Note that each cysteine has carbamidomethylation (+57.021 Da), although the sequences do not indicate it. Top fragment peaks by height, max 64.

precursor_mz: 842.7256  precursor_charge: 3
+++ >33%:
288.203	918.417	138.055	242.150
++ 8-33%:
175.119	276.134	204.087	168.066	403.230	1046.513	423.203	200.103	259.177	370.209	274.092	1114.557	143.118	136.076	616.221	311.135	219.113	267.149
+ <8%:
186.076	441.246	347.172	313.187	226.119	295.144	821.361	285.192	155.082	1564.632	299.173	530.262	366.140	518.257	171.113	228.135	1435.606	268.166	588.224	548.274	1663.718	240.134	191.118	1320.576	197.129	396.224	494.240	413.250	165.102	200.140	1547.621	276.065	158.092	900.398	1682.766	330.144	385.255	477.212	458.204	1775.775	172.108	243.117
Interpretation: AGLQAFFQVQ[Deamidated]DCNKPSSEDDIR
Match probability: 80%
Runners-up: AGLQAFFQVQDCN[Deamidated]KPSSEDDIR (5%); AGLQAFFQ[Deamidated]VQDCNKPSSEDDIR (5%)
Protein match: Ceruloplasmin (CP, F6PQ46); Residues: 345-366; Organism: Equus caballus; Observed mass: 2525.155 Da
Peak identities for the leading candidate: 288.20 = y2 | 918.42 = y8 | 242.15 = b3 | 175.12 = y1 | 276.13 = internal FQ | 403.23 = y3 | 1046.51 = y9 | 423.20 = internal FFQ | 200.10 = internal QA | 370.21 = b4 | 143.12 = internal GL-CO | 219.11 = internal AF | 267.15 = internal FF-CO | 441.25 = b5 | 347.17 = internal QAF | 313.19 = internal LQA | 295.14 = internal FF | 821.36 = y7 | 299.17 = internal GLQ | 518.26 = y4 | 171.11 = internal GL | 228.14 = internal QV | 1435.61 = y12 | 1663.72 = y14 | 191.12 = internal AF-CO | 1320.58 = y11 | 494.24 = internal QAFF | 413.25 = a5 | 200.14 = internal QV-CO | 1547.62 = y13-NH3 | 276.07 = internal DC | 158.09 = y1-NH3 | 900.40 = y8-H2O | 172.11 = internal QA-CO

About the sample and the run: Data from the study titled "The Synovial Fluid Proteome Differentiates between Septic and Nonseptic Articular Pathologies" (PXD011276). Species sampled: Equus caballus. Sample conditions: material: synovial fluid; health: osteochondrosis; extract: ProteoMiner low-abundance protein enrichment, on-bead tryptic digest. Enzymatic digestion was performed using trypsin. Which instrument? Q Exactive.